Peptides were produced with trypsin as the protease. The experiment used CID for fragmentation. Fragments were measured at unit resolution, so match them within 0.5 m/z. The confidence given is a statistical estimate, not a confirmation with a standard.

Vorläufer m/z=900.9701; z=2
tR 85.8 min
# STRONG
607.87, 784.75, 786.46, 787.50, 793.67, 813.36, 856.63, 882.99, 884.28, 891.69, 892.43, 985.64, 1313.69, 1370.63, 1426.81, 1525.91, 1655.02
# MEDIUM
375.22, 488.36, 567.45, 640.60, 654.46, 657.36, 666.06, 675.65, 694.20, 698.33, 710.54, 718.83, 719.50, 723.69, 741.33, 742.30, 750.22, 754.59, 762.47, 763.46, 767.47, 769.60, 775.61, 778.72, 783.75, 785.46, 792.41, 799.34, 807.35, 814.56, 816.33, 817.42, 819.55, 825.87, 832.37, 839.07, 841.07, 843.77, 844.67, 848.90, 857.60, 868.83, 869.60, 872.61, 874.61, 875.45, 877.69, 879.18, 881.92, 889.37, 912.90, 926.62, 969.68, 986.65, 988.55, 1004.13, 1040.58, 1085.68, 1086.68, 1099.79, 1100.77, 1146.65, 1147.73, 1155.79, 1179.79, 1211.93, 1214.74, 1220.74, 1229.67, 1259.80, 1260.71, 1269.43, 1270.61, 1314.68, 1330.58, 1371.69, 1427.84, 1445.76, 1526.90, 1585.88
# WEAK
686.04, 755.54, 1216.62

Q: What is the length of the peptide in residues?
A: The peptide is 15 residues long.

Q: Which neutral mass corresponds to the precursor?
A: First m/z − 1.00728, then × 2: 1799.926 Da.

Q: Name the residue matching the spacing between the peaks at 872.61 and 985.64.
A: Taking the difference yields 113.03, in agreement with leucine or isoleucine (L/I), residue mass 113.08.

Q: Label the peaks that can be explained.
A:
mz,ion
375.22,y3
488.36,y4
607.87,b10 2+
666.06,y11 2+
723.69,y12 2+
799.34,b7-NH3
816.33,b7
872.61,y7
892.43,parent-H2O 2+
985.64,y8
986.65,y8 isotope
1085.68,b9
1086.68,b9 isotope
1100.77,y9
1214.74,b10
1229.67,y10
1313.69,b11
1314.68,b11 isotope
1426.81,b12
1427.84,b12 isotope
1445.76,y12
1525.91,b13
1526.90,b13 isotope
1655.02,b14

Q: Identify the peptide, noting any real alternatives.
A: NIQDTEDLREVIVEK
Assignment confidence: confident

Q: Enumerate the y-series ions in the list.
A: y3, y4, y7, y8, y9, y10, y11 and y12.